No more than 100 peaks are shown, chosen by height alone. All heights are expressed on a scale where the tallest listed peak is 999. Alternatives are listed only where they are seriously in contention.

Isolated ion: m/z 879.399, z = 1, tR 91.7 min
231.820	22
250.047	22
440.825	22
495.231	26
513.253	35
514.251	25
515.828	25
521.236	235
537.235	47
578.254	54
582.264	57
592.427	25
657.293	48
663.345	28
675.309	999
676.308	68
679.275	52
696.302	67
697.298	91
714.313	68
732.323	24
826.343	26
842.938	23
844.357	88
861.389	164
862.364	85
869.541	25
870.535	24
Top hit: FGPGPGSNF (confident, 99%)
PTMs: none | Calculated monoisotopic mass: 878.3923 Da | Protein: Heterogeneous nuclear ribonucleoproteins A2/B1 (HNRNPA2B1, P22626) | Position in protein: 219-227
Fragment annotation:
m/z 521.236: y5
m/z 578.254: y6 +G
m/z 675.309: y7 +P
m/z 732.323: y8 +G
m/z 513.253: b6
m/z 714.313: b8 +SN
m/z 657.293: y7-H2O
m/z 495.231: b6-H2O
m/z 582.264: b7-H2O
m/z 696.302: b8-H2O
m/z 697.298: b8-NH3
m/z 861.389: p-H2O
m/z 862.364: p-NH3
m/z 676.308: y7 isotope

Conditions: The sample was sourced from Homo sapiens. The experiment did not involve protease digestion of the sample. Which fragmentation method? CID.